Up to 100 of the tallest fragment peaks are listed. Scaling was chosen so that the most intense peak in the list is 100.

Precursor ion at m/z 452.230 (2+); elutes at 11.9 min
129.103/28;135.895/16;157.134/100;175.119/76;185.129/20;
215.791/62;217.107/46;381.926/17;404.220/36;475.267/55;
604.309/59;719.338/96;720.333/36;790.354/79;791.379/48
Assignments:
y1+ +R 175.119
y4+ +TGA 404.220
y5+ +A 475.267
y6+ +E 604.309
y7+ +D 719.338
y8+ +A 790.354
b2+ +IA 185.129
a2+ 157.134
Possible peptides:
1) IADEATGAR, probability 0.99
Molecular formula: C36H62N12O15 | Monoisotopic mass: 902.4458 Da | Explained intensity: 67% | From protein: Phthiocerol dimycocerosate exporter MmpL7 (mmpL7, P9WJU7) | Taxon: Mycobacterium tuberculosis | Observed mass: 902.445 Da

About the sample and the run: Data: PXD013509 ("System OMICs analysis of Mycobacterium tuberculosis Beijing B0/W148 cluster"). Source organism: Mycobacterium tuberculosis. Proteogenomic and multi-omics characterisation of Mycobacterium tuberculosis strain RUS_B0, a representative of the Beijing B0/W148 cluster, compared with reference strain H37Rv. Label-free proteomics of cultured cells was combined with genome and RNA-seq data to find expression differences, correct gene start sites and identify new genes; the H37Rv proteome came from a separate dataset. Conditions of this sample: material: cells; medium: Middlebrook 7H9 with OADC; extract: whole-cell lysate, in-gel trypsin digest. Proteolysis: trypsin. The experiment used Q Exactive as its mass spectrometer.